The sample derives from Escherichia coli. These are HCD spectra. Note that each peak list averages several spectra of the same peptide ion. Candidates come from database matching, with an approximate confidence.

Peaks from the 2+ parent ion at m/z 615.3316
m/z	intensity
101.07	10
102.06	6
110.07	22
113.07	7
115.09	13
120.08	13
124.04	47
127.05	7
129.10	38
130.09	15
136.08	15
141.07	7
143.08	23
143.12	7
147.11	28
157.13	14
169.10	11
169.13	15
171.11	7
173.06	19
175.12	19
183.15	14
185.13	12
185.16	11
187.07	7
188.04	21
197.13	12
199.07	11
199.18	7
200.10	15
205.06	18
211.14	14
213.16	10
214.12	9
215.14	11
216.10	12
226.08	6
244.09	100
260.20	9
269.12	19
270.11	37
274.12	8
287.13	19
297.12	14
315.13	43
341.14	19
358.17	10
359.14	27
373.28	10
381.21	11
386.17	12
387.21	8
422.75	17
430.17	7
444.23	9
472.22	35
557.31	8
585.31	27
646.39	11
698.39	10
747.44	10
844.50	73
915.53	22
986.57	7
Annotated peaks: 147.11 y1 +K; 260.20 y2 +L; 373.28 y3 +L; 646.39 y5 +C(cam)I; 747.44 y6 +T; 844.50 y7 +P; 422.75 y7^2+; 915.53 y8 +A; 986.57 y9 +A; 173.06 b2 +GD; 244.09 b3 +A; 315.13 b4 +A; 386.17 b5 +A; 129.10 y1-H2O; 130.09 y1-NH3; 226.08 b3-H2O; 297.12 b4-H2O; 216.10 a3; 287.13 a4; 358.17 a5; 214.12 internal-AAA; 359.14 internal-PTC(cam); 387.21 internal-C(cam)IL; 430.17 internal-APTC(cam); 472.22 internal-PTC(cam)I; 585.31 internal-PTC(cam)IL; 698.39 internal-PTC(cam)ILL
Proposed peptide: GDAAAPTC(cam)ILLK [99%]
Molecular formula: C53H92N14O17S
Calculated monoisotopic mass: 1228.6486 Da
Matched intensity: 54%
Order not shown by the fragments: G1-D2, C8-I9